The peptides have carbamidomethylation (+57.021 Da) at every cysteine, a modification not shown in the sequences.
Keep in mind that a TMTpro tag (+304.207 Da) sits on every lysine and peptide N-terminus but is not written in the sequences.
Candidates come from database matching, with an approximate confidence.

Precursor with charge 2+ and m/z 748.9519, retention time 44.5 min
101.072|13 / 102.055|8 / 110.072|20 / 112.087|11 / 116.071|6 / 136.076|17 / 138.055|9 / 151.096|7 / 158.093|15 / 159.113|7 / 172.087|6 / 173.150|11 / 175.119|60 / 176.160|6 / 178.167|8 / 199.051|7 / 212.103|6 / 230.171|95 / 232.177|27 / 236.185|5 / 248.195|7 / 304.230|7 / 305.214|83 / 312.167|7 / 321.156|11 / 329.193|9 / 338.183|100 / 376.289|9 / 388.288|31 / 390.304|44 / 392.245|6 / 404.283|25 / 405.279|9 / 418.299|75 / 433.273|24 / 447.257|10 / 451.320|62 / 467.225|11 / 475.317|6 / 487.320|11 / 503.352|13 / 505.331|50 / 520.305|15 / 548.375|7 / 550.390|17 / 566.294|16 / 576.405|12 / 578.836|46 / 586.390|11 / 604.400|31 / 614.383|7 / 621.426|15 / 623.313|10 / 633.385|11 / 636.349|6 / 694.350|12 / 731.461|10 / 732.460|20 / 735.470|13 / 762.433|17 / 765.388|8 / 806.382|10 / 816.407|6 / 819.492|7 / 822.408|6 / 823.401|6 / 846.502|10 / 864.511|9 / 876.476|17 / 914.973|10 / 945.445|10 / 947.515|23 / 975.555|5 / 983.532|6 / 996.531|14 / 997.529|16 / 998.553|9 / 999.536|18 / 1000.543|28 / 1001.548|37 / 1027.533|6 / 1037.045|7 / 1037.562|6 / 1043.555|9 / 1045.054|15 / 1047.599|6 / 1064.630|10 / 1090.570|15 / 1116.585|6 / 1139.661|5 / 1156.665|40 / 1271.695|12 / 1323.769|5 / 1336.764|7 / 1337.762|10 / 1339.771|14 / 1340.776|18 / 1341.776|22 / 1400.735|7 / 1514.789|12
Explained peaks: y1 +K 451.320 | y2 +V 550.390 | y3 +A 621.426 | y4 +N 735.470 | y5 +E 864.511 | y7 +SL 1064.630 | b1 +Q 433.273 | b2 +S 520.305 | b3 +L 633.385 | b4 +E 762.433 | b5 +N 876.476 | b6 +A 947.515 | y3-17 604.400 | y5-18 846.502 | y7-17 1047.599 | a1 405.279 | imm. Q 101.072 | imm. E 102.055 | whole tag 305.214
Ranking:
#1 QSLENAVK, probability 99%
Modifications: only the fixed ones; Monoisotopic mass: 1495.8855 Da; Matched intensity: 23%; Bond coverage: 7 of 7; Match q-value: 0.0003; Protein match: Anthocyanidin 3-O-glucoside 2'''-O-xylosyltransferase (A3G2XYLT, Q9LVW3); Protein positions: 414-421; Protein's organism: Arabidopsis thaliana; Neutral mass: 1495.889 Da
Probable co-eluting peptide: ISVQNEDGTKVEYR (3+), giving y1 175.119 | y2 338.183 | y3 467.225 | b2 505.331 | y4 566.294 | b4 732.460 | b7 1090.570 | y7 1156.665 | y8 1271.695 | y9 1400.735

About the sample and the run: The biological source of the sample is Arabidopsis thaliana. Sample conditions: material: seedlings; medium: MS solid medium. Enzyme: trypsin. Which instrument and fragmentation? Q Exactive HF and HCD.